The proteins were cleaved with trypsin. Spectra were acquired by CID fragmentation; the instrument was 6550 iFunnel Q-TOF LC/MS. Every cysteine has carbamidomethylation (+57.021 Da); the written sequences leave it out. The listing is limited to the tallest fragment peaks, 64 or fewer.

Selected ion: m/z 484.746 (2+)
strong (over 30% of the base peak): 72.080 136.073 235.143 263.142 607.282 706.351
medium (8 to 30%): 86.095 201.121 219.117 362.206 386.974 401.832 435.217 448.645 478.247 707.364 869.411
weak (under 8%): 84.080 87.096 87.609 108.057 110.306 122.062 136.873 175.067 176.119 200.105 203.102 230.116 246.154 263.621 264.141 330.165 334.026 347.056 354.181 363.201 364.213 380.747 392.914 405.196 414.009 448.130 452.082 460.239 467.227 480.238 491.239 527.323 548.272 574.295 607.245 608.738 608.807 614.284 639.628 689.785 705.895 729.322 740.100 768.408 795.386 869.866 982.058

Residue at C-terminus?
R, that is, arginine.

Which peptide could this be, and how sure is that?
VYVETMAR
Estimated probability: 95%

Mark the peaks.
235.14 a2, 706.35 y6, 72.08 Imm-V, 136.07 Imm-Y, 607.28 y5, 263.14 b2, 869.41 y7, 478.25 y4, 435.22 y7++, 362.21 b3, 330.17 int VET, 574.30 b5-H2O, 460.24 y4-H2O, 246.15 y2